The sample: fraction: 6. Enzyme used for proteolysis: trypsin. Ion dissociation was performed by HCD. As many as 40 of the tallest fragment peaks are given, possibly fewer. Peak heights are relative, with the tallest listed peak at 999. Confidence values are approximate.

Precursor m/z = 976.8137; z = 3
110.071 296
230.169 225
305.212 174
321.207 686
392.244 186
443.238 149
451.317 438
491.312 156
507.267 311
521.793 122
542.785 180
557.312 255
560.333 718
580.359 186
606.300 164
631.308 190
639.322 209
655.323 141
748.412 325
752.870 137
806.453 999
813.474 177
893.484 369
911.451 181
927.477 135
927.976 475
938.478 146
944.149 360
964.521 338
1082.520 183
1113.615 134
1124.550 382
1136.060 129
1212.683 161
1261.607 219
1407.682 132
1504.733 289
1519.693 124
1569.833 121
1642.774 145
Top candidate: (tmtpro)-SVS(ph)PGVTQAVVEEHC(cam)ASPEEK(tmtpro) (prob. 99%)
Theoretical neutral mass: 2927.4233 Da; Matched intensity: 58%
Peak labels: 110.07 = H immonium, 305.21 = intact tag, 392.24 = b1, 451.32 = y1, 491.31 = b2, 560.33 = b3-98, 580.36 = y2, 631.31 = y8^2, 806.45 = y4, 813.47 = b6-98, 893.48 = y5, 911.45 = b6, 944.15 = prec-98^3, 964.52 = y6, 1113.62 = b9-98, 1124.55 = y7, 1136.06 = y18^2, 1212.68 = b10-98, 1261.61 = y8, 1519.69 = y10, 1569.83 = b13-98